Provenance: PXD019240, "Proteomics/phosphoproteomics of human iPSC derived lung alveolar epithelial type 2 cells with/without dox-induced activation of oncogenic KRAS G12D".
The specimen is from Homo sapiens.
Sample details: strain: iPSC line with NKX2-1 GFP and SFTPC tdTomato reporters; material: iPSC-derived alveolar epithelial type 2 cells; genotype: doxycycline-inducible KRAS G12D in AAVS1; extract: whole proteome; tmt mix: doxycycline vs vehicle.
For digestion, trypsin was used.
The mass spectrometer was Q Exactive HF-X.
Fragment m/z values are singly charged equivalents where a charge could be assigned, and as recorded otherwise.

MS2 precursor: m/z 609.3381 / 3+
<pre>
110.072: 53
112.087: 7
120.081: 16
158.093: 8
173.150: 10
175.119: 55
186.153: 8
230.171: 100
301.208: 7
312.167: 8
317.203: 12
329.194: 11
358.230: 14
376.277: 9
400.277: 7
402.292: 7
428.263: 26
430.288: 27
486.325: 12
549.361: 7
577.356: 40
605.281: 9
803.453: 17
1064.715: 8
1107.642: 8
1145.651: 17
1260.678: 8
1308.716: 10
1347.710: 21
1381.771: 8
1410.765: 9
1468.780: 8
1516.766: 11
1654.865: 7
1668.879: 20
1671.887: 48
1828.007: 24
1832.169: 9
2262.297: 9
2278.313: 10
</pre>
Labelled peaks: 230.171 (cleaved tag); 175.119 (y1); 120.081 (immonium F); 358.230 (b1); 1308.716 (b7); 158.093 (y1-NH3); 1468.780 (y10); 1107.642 (b5); 112.087 (immonium R-NH3)
Matches:
#1 (tmt)-QMNFK(tmt)SNTLER: 0.90
PTMs: a TMT 6/10/11-plex tag on the N-terminus and a TMT 6/10/11-plex tag on K5
Elemental formula: C73[13C]8H134N20[15N]2O23S
Explained intensity: 32%
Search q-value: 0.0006
Measured neutral mass: 1824.992 Da
Stretches of unproven order: M2-K5, S6-N7, T8-E10